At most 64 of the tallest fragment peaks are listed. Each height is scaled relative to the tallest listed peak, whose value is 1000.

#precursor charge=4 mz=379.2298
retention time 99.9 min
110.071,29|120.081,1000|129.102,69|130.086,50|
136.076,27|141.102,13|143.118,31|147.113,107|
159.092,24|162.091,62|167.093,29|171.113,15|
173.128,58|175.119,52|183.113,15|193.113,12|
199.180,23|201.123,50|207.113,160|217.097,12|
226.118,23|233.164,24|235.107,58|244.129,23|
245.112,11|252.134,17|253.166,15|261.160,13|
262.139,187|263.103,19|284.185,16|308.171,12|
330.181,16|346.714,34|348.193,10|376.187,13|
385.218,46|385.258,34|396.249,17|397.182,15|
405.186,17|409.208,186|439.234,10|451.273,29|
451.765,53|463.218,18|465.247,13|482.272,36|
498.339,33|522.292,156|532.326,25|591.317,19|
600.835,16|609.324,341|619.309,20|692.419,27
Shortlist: {"LRDPLQVH[Carbamidomethyl]LPLR": "40%", "anything else": "60%"}
Neutral mass: 1512.890 Da
Annotation:
110.071,29 = immonium H|120.081,1000 = ?|129.102,69 = ?|130.086,50 = ?|
136.076,27 = ?|141.102,13 = ?|143.118,31 = ?|147.113,107 = ?|
159.092,24 = ?|162.091,62 = ?|167.093,29 = ?|171.113,15 = ?|
173.128,58 = ?|175.119,52 = y1|183.113,15 = ?|193.113,12 = b3^2|
199.180,23 = ?|201.123,50 = ?|207.113,160 = ?|217.097,12 = ?|
226.118,23 = ?|233.164,24 = ?|235.107,58 = ?|244.129,23 = ?|
245.112,11 = ?|252.134,17 = ?|253.166,15 = b2-NH3|261.160,13 = ?|
262.139,187 = ?|263.103,19 = ?|284.185,16 = ?|308.171,12 = ?|
330.181,16 = ?|346.714,34 = y5^2|348.193,10 = ?|376.187,13 = ?|
385.218,46 = b3|385.258,34 = y3|396.249,17 = y6^2|397.182,15 = ?|
405.186,17 = ?|409.208,186 = ?|439.234,10 = ?|451.273,29 = ?|
451.765,53 = y7-NH3^2|463.218,18 = ?|465.247,13 = b4-NH3|482.272,36 = b4|
498.339,33 = y4|522.292,156 = ?|532.326,25 = ?|591.317,19 = ?|
600.835,16 = ?|609.324,341 = ?|619.309,20 = ?|692.419,27 = y5

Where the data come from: Sample source (organism): Mus musculus. Digestion was done with trypsin. MS instrument: Q Exactive Plus | fragmentation: HCD.